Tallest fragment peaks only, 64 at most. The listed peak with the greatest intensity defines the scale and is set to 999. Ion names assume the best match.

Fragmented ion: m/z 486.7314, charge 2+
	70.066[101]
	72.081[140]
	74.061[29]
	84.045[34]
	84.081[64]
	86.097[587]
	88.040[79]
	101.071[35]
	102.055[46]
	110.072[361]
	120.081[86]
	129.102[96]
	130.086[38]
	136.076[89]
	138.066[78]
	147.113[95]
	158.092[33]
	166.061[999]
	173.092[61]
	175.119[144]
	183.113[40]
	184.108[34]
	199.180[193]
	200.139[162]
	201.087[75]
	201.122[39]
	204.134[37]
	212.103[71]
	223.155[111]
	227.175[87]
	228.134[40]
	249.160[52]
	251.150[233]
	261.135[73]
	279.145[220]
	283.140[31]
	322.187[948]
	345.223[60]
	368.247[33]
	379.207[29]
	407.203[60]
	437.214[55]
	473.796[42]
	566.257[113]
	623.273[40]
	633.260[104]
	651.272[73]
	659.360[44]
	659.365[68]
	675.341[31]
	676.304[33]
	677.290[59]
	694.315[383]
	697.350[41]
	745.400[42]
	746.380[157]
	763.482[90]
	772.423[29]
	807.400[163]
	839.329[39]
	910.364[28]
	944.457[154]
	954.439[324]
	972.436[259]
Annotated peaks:
- 175.119: y1+ +R
- 322.187: y2+ +F
- 437.214: y3+ +D
- 566.257: y4+ +E
- 694.315: y5+ +Q
- 807.400: y6+ +I
- 166.061: b1+ +(+27.99)-H
- 279.145: b2+ +I
- 407.203: b3+ +Q
- 651.272: b5+ +ED
- 158.092: y1-NH3+
- 676.304: y5-H2O+
- 677.290: y5-NH3+
- 261.135: b2-H2O+
- 633.260: b5-H2O+
- 138.066: a1+
- 251.150: a2+
- 379.207: a3+
- 623.273: a5+
- 84.045: imm. E-H2O
- 86.097: imm. L/I
- 88.040: imm. D
- 101.071: imm. Q
- 102.055: imm. E
- 110.072: imm. H
- 120.081: imm. F
ID: (+27.99)-HIQEDFR
Chance of being right: 85%
Close rivals: none of these 15%
Modifications: formylation on the N-terminus | Share of listed intensity explained: 62% | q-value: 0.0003 | Order taken from the database: none

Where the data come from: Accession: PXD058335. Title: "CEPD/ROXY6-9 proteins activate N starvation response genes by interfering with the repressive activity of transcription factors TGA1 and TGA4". The specimen is from Arabidopsis thaliana. The sample: strain: Col-0; material: root; treatment: biotin 150 µM, 1 h; extract: streptavidin pull-down of biotinylated proteins. Digestion was done with trypsin. MS used: Q Exactive HF. Charge deconvolution was applied to those fragments whose charge was readable.